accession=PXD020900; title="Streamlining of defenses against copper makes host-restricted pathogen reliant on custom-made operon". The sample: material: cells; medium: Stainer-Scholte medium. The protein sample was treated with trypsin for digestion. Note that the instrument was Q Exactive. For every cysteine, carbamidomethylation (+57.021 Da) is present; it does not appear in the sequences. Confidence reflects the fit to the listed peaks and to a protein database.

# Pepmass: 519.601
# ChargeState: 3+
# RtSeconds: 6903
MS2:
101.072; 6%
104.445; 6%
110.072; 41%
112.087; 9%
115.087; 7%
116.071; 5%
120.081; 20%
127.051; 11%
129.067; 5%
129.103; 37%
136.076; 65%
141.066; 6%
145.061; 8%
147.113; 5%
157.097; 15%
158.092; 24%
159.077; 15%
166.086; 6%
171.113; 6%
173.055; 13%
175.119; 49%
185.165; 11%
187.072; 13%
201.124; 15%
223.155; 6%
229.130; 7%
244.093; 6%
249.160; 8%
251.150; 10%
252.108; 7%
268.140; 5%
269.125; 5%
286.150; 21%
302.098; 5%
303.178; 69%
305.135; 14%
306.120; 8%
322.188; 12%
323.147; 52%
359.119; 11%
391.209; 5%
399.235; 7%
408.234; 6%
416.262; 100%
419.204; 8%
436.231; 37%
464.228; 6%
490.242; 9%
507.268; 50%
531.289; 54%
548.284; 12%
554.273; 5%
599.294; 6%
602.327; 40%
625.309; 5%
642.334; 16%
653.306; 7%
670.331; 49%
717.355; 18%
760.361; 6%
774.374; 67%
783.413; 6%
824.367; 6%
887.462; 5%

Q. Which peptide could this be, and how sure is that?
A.
1. ANHLAYIGDADIGAR (0.99)

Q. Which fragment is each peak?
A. {"101.072": "internal GA-CO", "110.072": "immonium H", "112.087": "immonium R-NH3", "129.067": "internal GA", "136.076": "immonium Y", "145.061": "internal GD-CO", "158.092": "a2", "159.077": "internal DA-CO", "171.113": "internal IG", "173.055": "internal GD", "175.119": "y1", "187.072": "internal DA", "223.155": "internal HL-CO", "229.130": "y2-NH3", "244.093": "internal GDA", "251.150": "internal HL", "252.108": "internal NH", "286.150": "y3-NH3", "302.098": "internal DAD", "303.178": "y3", "305.135": "b3-H2O", "306.120": "b3-NH3", "322.188": "internal HLA", "323.147": "b3", "359.119": "internal GDAD", "399.235": "y4-NH3", "408.234": "a4", "416.262": "y4", "419.204": "b4-NH3", "436.231": "b4", "490.242": "b5-NH3", "507.268": "b5", "531.289": "y5", "602.327": "y6", "642.334": "a6", "653.306": "b6-NH3", "670.331": "b6", "717.355": "y7", "774.374": "y8", "783.413": "b7", "887.462": "y9"}